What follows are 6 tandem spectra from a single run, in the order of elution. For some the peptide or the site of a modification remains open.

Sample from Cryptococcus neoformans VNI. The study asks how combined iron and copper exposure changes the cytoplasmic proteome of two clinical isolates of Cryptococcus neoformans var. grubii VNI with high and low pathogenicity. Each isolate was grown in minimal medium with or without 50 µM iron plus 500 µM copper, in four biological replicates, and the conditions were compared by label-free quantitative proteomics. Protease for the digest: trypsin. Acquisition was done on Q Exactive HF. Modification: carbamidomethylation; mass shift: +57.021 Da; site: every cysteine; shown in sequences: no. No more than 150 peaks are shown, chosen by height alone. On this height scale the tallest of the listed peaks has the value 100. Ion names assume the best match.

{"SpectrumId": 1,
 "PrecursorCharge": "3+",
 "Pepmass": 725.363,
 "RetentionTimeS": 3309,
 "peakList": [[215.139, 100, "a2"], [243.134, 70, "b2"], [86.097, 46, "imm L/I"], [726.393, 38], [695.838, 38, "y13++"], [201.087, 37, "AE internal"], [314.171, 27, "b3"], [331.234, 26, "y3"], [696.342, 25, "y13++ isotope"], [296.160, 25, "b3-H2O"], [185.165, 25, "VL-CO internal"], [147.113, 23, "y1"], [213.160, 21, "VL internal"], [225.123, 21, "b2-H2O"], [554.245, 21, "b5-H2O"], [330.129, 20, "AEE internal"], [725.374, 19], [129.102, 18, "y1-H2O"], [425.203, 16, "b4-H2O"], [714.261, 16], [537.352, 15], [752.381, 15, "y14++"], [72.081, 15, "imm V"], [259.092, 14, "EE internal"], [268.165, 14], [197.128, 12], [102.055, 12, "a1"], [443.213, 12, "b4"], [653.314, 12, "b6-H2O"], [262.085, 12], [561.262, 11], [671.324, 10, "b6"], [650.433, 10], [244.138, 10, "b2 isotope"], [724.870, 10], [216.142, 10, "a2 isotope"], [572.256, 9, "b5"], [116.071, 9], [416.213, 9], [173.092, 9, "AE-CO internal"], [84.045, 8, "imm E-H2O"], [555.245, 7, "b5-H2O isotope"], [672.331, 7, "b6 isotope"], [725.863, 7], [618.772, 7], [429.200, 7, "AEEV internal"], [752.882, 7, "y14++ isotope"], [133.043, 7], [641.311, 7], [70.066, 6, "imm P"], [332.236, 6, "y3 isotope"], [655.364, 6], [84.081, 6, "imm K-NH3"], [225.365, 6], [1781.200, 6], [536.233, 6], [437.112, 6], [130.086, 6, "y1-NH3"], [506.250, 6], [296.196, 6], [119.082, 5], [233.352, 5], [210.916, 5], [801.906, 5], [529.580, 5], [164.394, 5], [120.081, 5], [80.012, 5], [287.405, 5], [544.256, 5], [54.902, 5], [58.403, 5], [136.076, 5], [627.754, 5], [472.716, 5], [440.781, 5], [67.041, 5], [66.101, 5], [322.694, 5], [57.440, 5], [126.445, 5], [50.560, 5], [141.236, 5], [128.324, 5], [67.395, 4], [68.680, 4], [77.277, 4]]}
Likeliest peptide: ELAEEVLPQHHTGASEDALK, probability 0.90
Calculated mass: 2173.0651 Da; Protein match: 2-oxoglutarate dehydrogenase, mitochondrial (CNAG_03674, J9VKN8); Residues: 595-614

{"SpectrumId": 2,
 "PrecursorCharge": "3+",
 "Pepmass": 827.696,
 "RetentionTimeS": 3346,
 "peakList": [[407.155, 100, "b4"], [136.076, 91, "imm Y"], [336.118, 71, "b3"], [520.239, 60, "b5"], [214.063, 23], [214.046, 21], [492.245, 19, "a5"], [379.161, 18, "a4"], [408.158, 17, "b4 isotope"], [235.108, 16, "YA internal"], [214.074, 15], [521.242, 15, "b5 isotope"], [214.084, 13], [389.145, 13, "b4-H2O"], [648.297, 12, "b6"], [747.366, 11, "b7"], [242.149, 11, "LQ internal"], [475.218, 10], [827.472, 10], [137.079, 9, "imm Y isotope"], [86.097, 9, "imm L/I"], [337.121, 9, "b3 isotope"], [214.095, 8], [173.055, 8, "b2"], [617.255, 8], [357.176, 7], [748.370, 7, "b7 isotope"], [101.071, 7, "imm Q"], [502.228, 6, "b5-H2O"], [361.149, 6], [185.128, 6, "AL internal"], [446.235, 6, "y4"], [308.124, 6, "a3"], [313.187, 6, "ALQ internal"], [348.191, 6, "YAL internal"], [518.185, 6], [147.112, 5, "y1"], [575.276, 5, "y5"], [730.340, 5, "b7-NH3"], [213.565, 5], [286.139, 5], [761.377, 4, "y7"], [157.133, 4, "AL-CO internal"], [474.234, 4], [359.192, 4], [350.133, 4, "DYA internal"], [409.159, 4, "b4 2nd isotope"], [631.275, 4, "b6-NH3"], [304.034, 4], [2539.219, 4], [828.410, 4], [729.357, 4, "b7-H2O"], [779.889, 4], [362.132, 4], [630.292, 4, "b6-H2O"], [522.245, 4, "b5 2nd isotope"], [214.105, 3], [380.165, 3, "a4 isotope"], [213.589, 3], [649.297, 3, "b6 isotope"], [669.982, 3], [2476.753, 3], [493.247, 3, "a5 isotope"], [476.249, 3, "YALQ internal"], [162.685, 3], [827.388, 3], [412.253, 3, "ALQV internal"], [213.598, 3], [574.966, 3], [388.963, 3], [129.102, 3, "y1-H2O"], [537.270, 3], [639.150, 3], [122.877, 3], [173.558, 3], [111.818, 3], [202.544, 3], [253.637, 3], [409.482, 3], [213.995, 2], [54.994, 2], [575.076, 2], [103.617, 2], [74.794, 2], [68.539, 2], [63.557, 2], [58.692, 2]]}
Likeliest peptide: GDYALQVGM(+15.99)NVCHGSDSVENGQK, probability 0.90
Calculated mass: 2480.0696 Da; Protein match: Nucleoside diphosphate kinase (CNAG_02285, J9VM42); Residues: 106-128

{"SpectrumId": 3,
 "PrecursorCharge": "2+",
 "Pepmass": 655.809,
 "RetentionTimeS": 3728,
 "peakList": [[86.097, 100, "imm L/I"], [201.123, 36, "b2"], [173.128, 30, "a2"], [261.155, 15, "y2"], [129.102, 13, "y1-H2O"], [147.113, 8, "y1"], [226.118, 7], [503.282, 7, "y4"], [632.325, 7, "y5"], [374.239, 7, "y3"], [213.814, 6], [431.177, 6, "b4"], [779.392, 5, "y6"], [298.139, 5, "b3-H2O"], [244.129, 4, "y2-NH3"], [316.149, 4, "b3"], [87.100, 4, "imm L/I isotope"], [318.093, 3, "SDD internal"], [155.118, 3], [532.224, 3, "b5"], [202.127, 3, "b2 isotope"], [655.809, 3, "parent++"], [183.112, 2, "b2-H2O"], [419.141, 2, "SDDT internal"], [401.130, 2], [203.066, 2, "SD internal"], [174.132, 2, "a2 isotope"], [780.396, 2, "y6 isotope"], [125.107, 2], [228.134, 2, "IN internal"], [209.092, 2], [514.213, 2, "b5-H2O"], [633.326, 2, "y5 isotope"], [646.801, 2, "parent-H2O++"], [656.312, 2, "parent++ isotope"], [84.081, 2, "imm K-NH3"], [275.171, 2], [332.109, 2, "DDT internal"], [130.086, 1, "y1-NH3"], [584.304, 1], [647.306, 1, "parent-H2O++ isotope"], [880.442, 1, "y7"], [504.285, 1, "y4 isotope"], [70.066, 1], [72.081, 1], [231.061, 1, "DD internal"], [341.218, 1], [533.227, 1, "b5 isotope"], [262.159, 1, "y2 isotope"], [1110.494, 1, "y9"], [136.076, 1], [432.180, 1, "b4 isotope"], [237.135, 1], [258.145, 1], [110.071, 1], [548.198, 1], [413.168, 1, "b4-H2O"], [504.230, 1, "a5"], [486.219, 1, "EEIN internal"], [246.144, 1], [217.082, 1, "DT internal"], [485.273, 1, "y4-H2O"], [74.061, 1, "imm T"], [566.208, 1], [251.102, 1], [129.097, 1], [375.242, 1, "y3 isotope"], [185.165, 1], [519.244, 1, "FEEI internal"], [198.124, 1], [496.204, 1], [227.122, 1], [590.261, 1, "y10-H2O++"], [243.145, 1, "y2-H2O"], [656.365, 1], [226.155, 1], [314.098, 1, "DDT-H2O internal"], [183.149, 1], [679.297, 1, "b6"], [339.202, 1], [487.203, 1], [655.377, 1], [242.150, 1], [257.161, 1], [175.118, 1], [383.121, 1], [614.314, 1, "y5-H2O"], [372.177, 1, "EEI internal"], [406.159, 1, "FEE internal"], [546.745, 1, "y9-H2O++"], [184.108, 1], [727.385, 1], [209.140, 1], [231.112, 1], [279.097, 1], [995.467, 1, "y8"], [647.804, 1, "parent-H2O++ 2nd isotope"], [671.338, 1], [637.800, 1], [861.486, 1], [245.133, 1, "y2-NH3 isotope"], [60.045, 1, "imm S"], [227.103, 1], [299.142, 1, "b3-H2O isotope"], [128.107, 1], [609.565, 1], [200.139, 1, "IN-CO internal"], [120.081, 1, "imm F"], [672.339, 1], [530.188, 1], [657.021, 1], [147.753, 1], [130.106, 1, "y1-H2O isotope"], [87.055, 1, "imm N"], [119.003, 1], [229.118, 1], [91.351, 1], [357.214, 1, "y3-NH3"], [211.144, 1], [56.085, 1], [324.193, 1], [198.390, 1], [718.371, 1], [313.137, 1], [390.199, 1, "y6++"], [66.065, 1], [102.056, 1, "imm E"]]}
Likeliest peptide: LSDDTFEEINK, probability 0.99
Calculated mass: 1309.6038 Da; Protein match: Oxidoreductase (CNAG_03983, J9VH48); Residues: 273-283

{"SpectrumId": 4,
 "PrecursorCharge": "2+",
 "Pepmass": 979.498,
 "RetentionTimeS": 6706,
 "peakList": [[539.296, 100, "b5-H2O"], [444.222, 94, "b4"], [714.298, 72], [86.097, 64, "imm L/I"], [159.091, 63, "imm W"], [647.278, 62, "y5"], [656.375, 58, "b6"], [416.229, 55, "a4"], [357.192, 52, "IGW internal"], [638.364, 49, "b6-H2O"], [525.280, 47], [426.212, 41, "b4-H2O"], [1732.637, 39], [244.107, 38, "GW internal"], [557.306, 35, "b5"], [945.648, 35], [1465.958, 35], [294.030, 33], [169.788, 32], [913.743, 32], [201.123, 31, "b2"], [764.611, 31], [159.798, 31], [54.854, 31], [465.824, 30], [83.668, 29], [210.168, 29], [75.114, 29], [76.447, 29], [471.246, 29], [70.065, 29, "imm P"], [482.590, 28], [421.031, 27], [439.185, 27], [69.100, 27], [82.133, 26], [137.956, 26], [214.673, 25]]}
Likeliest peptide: SIGWIVPNYPLAPNCEK, probability 0.90
Calculated mass: 1956.9768 Da; Protein match: Glutamate decarboxylase (CNAG_05260, J9VJW5); Residues: 466-482

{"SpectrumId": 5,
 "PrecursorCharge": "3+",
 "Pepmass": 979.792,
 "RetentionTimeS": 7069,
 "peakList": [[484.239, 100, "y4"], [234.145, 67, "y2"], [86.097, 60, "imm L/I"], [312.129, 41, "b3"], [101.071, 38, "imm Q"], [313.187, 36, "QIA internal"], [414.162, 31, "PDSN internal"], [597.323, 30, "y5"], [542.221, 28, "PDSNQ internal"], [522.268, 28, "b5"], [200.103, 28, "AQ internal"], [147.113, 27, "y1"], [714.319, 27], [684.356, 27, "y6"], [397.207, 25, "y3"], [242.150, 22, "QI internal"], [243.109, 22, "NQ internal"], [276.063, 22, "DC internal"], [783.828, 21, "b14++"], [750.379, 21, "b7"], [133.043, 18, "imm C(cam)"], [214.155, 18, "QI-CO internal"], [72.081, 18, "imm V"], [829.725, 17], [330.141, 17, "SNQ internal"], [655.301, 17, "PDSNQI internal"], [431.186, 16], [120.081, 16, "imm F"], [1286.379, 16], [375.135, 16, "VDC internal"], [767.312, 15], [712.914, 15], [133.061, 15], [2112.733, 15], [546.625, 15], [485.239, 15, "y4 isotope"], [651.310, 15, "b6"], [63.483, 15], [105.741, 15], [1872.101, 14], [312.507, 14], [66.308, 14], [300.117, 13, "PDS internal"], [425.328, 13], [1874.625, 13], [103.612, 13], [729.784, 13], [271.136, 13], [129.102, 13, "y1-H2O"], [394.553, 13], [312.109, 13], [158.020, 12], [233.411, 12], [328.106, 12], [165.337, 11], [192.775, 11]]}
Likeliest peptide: SSHPIEVDCPDSNQIAQIFDSISYSK, probability 0.90
Calculated mass: 2936.3498 Da; Protein match: Aminopeptidase 2 (CNAG_04009, J9VLP9); Residues: 517-542

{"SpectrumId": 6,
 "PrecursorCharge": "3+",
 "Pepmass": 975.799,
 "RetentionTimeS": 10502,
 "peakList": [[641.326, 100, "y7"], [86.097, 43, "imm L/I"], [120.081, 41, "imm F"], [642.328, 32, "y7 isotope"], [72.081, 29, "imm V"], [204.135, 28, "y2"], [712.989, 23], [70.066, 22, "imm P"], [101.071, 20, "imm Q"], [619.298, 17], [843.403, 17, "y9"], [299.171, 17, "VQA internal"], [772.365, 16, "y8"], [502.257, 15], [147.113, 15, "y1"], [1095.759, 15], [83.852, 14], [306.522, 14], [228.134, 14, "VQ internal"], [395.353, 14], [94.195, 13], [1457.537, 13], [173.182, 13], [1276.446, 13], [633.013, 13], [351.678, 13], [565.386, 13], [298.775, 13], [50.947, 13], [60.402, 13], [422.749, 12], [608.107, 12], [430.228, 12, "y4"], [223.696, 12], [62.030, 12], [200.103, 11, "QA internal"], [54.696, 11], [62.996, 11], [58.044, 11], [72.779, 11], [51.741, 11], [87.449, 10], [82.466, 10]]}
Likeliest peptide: IFQQEHYTENFVQAIFSAMPGGPEGK, probability 0.60